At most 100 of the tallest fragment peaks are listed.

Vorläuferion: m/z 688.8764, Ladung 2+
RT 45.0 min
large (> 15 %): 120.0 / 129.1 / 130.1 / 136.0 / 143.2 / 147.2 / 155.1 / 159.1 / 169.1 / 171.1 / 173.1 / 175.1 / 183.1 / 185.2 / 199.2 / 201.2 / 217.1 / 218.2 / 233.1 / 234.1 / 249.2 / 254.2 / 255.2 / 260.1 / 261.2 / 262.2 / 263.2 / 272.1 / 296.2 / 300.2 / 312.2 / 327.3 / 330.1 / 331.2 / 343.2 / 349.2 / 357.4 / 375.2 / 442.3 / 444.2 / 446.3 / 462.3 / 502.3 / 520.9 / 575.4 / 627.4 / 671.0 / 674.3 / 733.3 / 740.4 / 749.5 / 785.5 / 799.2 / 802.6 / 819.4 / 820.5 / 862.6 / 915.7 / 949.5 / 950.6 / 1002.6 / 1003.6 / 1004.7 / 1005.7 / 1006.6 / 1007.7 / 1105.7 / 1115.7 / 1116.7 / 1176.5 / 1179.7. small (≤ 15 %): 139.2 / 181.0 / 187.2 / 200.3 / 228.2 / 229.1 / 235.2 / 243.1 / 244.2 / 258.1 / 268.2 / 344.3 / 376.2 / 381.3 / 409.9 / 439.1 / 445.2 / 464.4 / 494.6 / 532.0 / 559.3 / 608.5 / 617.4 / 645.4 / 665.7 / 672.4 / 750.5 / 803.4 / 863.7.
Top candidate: NFISLQDLDLAK (very strong, 99%)
Mods: none | Theoretical neutral mass: 1375.7347 Da | Precursor error: +2.6 ppm | Bonds covered: 10 of 11 | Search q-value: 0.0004
Fragment assignments: 147.2 is y1 | 218.2 is y2 | 331.2 is y3 | 446.3 is y4 | 559.3 is y5 | 674.3 is y6 | 802.6 is y7 | 1002.6 is y9 | 1115.7 is y10 | 262.2 is b2 | 375.2 is b3 | 462.3 is b4 | 575.4 is b5 | 129.1 is y1-H2O | 130.1 is y1-NH3 | 201.2 is y2-NH3 | 244.2 is b2-H2O | 444.2 is b4-H2O | 234.1 is a2 | 120.0 is immonium F | 803.4 is y7 isotope | 1003.6 is y9 isotope | 1116.7 is y10 isotope

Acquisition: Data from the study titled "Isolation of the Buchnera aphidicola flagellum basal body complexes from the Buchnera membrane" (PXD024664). Sampled organism(s): Buchnera aphidicola str. APS (Acyrthosiphon pisum). Conditions of this sample: strain: APS (symbiont of Acyrthosiphon pisum); material: Buchnera cells isolated from pea aphids; host: Acyrthosiphon pisum line LSR1, 4th instar. Proteins were subjected to digestion with trypsin. Instrument of acquisition: Orbitrap Fusion. Fragment m/z values are accurate only to about 0.5.